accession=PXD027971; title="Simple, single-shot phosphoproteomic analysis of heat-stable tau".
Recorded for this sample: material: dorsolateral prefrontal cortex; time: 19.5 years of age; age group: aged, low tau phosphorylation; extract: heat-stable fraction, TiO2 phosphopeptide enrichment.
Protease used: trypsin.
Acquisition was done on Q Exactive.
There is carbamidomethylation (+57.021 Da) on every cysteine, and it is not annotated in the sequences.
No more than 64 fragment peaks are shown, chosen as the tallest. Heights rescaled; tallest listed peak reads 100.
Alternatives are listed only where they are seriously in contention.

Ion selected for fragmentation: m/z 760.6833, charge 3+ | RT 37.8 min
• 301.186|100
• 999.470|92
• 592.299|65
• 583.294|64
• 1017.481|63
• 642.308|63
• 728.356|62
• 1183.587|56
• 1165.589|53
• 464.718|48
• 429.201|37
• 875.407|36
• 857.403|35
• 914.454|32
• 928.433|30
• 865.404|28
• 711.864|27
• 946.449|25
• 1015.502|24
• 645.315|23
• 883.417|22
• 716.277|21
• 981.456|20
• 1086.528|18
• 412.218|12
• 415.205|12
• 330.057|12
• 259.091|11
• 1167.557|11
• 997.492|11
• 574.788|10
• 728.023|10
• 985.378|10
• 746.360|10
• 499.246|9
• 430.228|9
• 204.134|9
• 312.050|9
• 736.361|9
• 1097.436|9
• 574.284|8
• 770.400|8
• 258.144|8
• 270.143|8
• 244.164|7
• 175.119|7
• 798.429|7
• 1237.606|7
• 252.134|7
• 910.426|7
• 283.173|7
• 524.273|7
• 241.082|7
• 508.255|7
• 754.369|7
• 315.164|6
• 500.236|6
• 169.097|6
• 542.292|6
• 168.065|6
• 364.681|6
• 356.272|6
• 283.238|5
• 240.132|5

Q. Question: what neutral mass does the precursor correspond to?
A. It comes to 2279.028 Da, via (m/z − 1.00728) × 3.

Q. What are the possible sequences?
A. KGEGTTAT[Phospho]EAAPATGSKPDEPGK
P(correct): 95%
Not ruled out: none in contention

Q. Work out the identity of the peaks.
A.
- b2-NH3, 169.097
- y2, 204.134
- internal AAP, 240.132
- internal PAT-H2O, 252.134
- internal PAT, 270.143
- y3-H2O, 283.173
- y3, 301.186
- b3, 315.164
- b8-H3PO4²⁺, 364.681
- y4-H2O, 412.218
- b9-H3PO4²⁺, 429.201
- y4, 430.228
- b10-H3PO4²⁺, 464.718
- y10-H2O²⁺, 499.246
- b11-H3PO4²⁺, 500.236
- y10²⁺, 508.255
- internal PATGSK, 542.292
- b6, 574.284
- y12-H2O²⁺, 583.294
- y12²⁺, 592.299
- y6, 642.308
- b7, 645.315
- precursor-H3PO4³⁺, 728.023
- b8-H3PO4, 728.356
- y7, 770.400
- b9-H3PO4, 857.403
- y9, 914.454
- b10-H3PO4, 928.433
- y10-H2O, 997.492
- b11-H3PO4, 999.470
- y10, 1015.502
- y11, 1086.528
- b11, 1097.436
- y12-H2O, 1165.589
- b13-H3PO4, 1167.557
- y12, 1183.587
- y13-NH3, 1237.606